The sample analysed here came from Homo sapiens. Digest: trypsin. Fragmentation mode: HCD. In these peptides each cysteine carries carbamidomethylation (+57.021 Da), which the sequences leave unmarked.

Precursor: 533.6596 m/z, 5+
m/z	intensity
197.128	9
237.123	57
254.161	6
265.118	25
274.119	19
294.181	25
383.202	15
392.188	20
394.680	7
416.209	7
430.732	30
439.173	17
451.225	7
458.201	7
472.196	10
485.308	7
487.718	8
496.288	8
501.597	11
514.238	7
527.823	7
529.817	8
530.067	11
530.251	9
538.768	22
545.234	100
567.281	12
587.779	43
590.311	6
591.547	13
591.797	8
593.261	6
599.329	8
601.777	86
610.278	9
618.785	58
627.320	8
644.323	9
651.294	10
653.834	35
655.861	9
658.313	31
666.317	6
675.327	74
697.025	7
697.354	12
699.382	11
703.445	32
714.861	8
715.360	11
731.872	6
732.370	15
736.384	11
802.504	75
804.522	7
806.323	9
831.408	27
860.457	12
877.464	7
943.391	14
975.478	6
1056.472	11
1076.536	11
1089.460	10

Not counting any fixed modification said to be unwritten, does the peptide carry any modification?
No, none.

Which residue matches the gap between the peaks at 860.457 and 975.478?
Gap of 115.021 observed, consistent with residue mass 115.027 for aspartate (D).

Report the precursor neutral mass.
Result 2663.262 Da; calc: (m/z − 1.00728) × 5.

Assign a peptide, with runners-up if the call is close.
DWHHGGRENILLCTDCRIHFK
Assignment confidence: 99%

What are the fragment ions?
274.119: a2
294.181: y2
430.732: y6++
439.173: b3
530.251: b13+++
538.768: y8++
545.234: b9++
567.281: int CRIH
593.261: b10-NH3++
601.777: b10++
618.785: y9++
658.313: b11++
666.317: y10-H2O++
675.327: y10++
697.025: y17+++
697.354: y17+++ isotope
714.861: b12++
715.360: b12++ isotope
731.872: y11++
860.457: y6
975.478: y7
1076.536: y8
1089.460: b9